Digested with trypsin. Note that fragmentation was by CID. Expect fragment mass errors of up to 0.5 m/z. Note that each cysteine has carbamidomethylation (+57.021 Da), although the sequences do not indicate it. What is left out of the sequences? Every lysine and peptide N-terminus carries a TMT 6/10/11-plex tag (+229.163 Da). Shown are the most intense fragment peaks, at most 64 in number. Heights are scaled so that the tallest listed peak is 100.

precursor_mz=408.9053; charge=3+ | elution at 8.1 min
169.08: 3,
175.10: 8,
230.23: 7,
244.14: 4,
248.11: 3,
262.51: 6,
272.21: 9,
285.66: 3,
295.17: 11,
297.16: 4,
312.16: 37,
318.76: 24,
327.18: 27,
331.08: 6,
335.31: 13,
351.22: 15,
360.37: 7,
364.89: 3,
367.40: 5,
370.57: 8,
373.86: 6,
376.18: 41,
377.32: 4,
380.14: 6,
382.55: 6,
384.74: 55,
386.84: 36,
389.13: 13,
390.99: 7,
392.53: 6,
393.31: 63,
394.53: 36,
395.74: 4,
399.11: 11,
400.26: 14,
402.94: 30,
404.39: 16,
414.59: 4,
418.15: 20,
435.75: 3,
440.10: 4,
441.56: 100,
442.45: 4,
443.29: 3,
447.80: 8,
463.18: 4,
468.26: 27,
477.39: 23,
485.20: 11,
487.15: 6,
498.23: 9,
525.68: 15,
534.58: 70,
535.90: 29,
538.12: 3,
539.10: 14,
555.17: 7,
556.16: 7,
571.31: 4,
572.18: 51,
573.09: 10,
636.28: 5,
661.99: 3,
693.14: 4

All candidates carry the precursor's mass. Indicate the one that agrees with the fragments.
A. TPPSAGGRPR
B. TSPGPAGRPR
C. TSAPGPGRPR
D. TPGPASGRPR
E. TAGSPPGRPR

Answer: B, TSPGPAGRPR.

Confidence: firm
Ions assigned:
175.10 → y1
272.21 → y2
327.18 → y6²⁺
331.08 → b1
335.31 → b5²⁺
399.11 → b7²⁺
400.26 → b2-H2O
402.94 → parent-H2O³⁺
404.39 → y8²⁺
418.15 → b2
447.80 → y9²⁺
468.26 → b8-H2O²⁺ or y4-NH3
477.39 → b8²⁺
485.20 → y4
525.68 → b9²⁺
556.16 → y5
572.18 → b4
573.09 → b4 iso1